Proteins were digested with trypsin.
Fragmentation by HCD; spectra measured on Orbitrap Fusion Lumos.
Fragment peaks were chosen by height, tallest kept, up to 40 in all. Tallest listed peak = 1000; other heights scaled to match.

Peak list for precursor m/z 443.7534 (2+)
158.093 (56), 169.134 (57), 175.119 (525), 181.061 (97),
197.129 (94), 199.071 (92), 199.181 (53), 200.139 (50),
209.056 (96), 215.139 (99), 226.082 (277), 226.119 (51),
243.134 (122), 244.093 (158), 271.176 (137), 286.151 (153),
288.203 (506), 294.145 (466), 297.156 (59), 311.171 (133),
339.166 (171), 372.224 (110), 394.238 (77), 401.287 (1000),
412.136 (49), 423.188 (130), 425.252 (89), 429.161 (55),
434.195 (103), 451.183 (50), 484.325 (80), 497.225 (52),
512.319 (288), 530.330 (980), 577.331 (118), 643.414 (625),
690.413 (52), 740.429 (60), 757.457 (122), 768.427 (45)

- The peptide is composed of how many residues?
  7 residues in total.

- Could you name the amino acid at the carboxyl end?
  Arginine [R].

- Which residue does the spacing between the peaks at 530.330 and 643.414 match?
  Peak-to-peak difference 113.084; matches leucine or isoleucine (L/I), residue mass 113.084.

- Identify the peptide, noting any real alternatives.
  #1 ENLEILR: high, 99%

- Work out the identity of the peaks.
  {"175.119": "y1", "288.203": "y2", "401.287": "y3", "530.330": "y4", "643.414": "y5", "757.457": "y6", "244.093": "b2", "158.093": "y1-NH3", "271.176": "y2-NH3", "512.319": "y4-H2O", "740.429": "y6-NH3", "226.082": "b2-H2O", "339.166": "b3-H2O", "215.139": "int LE-CO", "243.134": "int LE"}

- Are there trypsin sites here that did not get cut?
  No.